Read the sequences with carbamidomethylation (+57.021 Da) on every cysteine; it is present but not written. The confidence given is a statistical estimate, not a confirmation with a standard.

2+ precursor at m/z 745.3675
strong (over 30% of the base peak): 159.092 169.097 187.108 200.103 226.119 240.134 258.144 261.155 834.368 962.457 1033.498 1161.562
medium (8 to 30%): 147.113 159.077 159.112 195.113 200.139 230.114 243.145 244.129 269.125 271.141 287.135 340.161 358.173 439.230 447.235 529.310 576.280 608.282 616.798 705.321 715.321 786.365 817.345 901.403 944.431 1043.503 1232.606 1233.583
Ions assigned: {"y1": 147.113, "internal SA": 159.077, "immonium W": 159.092, "a2": 159.112, "b2-H2O": 169.097, "b2": 187.108, "internal AAG": 200.103, "internal AK": 200.139, "internal SAA": 230.114, "b3-H2O": 240.134, "y2-H2O": 243.145, "y2-NH3": 244.129, "b3": 258.144, "y2": 261.155, "internal AAGA": 271.141, "internal SAAG": 287.135, "b6-H2O": 439.230, "y3": 447.235, "y4": 576.280, "y11-NH3²⁺": 608.282, "y11²⁺": 616.798, "y5": 705.321, "y6-NH3": 817.345, "y6": 834.368, "y7": 962.457, "y8": 1033.498, "b11": 1043.503, "y10": 1161.562, "y11": 1232.606}
Assignment: VSAAGAAKEEEWNK
Est. probability: 0.99
PTMs: none
Precursor error: -0.3 ppm
Cleavages seen: 11 of 13
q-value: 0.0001
From protein: Transketolase (MMYC01_200365, A0A175WHS9)
Residues whose order the peaks leave open: V1-S2, G5-A6

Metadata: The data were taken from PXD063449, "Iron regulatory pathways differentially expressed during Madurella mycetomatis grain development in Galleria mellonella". Organism: Madurella mycetomatis. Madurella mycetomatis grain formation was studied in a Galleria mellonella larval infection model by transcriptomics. Conditions of this sample: strain: MM55; material: mycelia; treatment: iron limitation; time: 7 days; medium: iron-deplete yeast nitrogen base with glucose and glutamine, pH 6.5; extract: SDS lysate, FASP tryptic digest. For digestion, trypsin was used. How were the spectra acquired? On Q Exactive, using HCD.